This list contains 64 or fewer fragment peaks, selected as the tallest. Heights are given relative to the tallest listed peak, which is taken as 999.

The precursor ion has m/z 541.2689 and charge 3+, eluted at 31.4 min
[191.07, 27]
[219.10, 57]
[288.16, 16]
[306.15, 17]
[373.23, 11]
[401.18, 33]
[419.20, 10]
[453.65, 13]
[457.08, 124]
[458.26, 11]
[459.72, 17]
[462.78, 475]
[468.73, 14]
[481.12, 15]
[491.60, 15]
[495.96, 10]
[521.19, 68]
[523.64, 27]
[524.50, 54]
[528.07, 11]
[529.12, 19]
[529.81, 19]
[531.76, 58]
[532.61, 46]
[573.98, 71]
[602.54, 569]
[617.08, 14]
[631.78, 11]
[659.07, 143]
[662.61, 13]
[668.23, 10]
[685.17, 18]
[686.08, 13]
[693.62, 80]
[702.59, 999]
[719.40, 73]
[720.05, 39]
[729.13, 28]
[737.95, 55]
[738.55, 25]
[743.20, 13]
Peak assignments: 573.98 is y(9) 2+, 602.54 is y(10) 2+, 659.07 is y(11) 2+, 702.59 is y(12) 2+, 737.95 is y(13) 2+, 219.10 is b(2), 462.78 is y(12)-H2O 3+, 191.07 is a(2)
Call: FASIGVENTEENRR (near certain)
Mods: none; Intensity explained: 72%

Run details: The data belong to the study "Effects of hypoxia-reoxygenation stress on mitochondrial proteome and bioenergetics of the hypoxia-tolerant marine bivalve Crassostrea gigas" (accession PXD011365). Sample: Magallana gigas. The protease here was trypsin. Fragmentation by CID. Low-resolution MS/MS; allow 0.5 m/z on fragment masses.